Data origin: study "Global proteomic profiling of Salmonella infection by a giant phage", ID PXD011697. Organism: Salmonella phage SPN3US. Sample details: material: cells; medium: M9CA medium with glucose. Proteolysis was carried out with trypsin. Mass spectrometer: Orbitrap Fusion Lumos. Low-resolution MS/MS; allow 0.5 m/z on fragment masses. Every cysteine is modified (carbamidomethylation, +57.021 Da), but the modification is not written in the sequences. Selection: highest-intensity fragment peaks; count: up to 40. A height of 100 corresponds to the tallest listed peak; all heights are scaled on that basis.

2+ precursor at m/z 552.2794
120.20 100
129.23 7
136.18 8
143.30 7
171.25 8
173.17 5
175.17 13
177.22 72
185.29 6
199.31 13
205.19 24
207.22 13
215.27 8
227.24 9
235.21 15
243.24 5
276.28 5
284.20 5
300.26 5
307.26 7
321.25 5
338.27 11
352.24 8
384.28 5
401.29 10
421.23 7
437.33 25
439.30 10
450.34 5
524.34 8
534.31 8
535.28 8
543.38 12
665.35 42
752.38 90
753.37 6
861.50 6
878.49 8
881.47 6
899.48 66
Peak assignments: 175.17 y_1+ +R, 338.27 y_2+ +Y, 437.33 y_3+ +V, 665.35 y_5+ +LD, 752.38 y_6+ +S, 899.48 y_7+ +F, 450.34 y_7++, 205.19 b_2+ +GF, 352.24 b_3+ +F, 439.30 b_4+ +S, 321.25 y_2-NH3+, 535.28 y_4-NH3+, 881.47 y_7-H2O+, 421.23 b_4-H2O+, 177.22 a_2+, 534.31 b_5-H2O+ or y_4-H2O+, 543.38 p-H2O++, 120.20 immonium F, 136.18 immonium Y, 753.37 y_6+ iso1
Assignment: GFFSLDVYR
Posterior probability: 0.99
Mass error: -0.5 ppm | Precursor neutral mass: 1102.544 Da | Stretches of unproven order: G1-F2, L5-D6